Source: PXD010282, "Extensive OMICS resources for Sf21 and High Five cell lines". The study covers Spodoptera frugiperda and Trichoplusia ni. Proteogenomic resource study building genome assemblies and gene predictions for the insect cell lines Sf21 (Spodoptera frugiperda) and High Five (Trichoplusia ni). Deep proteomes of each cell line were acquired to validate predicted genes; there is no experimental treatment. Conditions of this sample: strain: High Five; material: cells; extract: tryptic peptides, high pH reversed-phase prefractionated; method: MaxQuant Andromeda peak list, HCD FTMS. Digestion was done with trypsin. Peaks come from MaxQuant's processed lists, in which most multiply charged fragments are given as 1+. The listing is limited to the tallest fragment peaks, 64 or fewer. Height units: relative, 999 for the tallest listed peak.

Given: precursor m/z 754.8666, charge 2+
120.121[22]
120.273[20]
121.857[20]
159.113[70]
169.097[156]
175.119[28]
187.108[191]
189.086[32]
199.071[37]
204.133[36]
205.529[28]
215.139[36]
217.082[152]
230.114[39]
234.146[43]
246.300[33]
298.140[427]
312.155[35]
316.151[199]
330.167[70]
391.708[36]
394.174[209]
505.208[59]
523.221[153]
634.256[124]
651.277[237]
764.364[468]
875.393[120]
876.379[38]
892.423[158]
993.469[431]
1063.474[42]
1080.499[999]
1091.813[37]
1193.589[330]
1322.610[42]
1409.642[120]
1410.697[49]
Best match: VSELSTQLQEC[Carbamidomethyl]SK, 0.99
Elemental formula: C61H105N17O25S
Theoretical neutral mass: 1507.7188 Da
Explained intensity: 93%
Bonds covered: 11 of 12
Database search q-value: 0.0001
Protein match: Uncharacterized protein LOC113499974 (LOC113499974, A0A7E5W6Y0)
Protein positions: 39-51
Order not shown by the fragments: S12-K13
Matched peaks: 234.15 -> y2 +SK, 394.17 -> y3 +C[Carbamidomethyl], 523.22 -> y4 +E, 651.28 -> y5 +Q, 764.36 -> y6 +L, 892.42 -> y7 +Q, 993.47 -> y8 +T, 1080.50 -> y9 +S, 1193.59 -> y10 +L, 1322.61 -> y11 +E, 1409.64 -> y12 +S, 187.11 -> b2 +VS, 316.15 -> b3 +E, 505.21 -> y4-H2O, 634.26 -> y5-NH3, 875.39 -> y7-NH3, 1063.47 -> y9-NH3, 169.10 -> b2-H2O, 298.14 -> b3-H2O, 159.11 -> a2, 189.09 -> int ST, 199.07 -> int SE-H2O, 217.08 -> int SE, 230.11 -> int TQ, 312.16 -> int SEL-H2O, 330.17 -> int SEL